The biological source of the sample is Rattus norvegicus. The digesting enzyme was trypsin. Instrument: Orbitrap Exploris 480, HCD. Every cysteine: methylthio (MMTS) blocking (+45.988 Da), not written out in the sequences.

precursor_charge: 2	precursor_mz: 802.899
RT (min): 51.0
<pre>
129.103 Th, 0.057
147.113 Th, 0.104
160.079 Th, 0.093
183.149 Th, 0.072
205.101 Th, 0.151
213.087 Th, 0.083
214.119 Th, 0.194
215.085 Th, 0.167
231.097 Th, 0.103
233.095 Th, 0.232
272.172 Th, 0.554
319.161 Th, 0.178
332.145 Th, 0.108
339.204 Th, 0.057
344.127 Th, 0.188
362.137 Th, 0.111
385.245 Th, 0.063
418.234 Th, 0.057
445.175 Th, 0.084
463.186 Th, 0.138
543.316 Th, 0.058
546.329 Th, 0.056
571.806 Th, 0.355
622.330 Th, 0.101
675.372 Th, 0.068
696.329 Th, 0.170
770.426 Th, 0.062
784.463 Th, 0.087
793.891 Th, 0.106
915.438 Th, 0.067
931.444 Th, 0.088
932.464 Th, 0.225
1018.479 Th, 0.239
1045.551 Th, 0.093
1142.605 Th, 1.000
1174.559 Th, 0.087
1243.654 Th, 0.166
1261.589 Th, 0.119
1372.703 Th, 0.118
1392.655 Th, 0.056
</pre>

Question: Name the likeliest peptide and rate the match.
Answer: {"MTETPIQEEQASIK": "99%"}

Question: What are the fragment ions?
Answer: 129.103 y1-H2O | 147.113 y1 | 205.101 a2 | 213.087 int(TE-H2O) | 215.085 b2-H2O | 231.097 int(TE) | 233.095 b2 | 332.145 int(TET) | 339.204 int(PIQ) | 344.127 b3-H2O | 362.137 b3 | 445.175 b4-H2O | 463.186 b4 | 546.329 y5 | 571.806 y10++ | 622.330 y11++ | 675.372 y6 | 793.891 prec-H2O++ | 915.438 y8-NH3 | 932.464 y8 | 1045.551 y9 | 1142.605 y10 | 1243.654 y11 | 1372.703 y12

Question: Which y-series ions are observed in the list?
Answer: y1, y5, y6, y8, y9, y10, y11 and y12.

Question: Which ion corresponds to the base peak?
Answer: What appears at m/z 1142.605 is y10, namely the last 10 residues (PIQEEQASIK), charge 1+.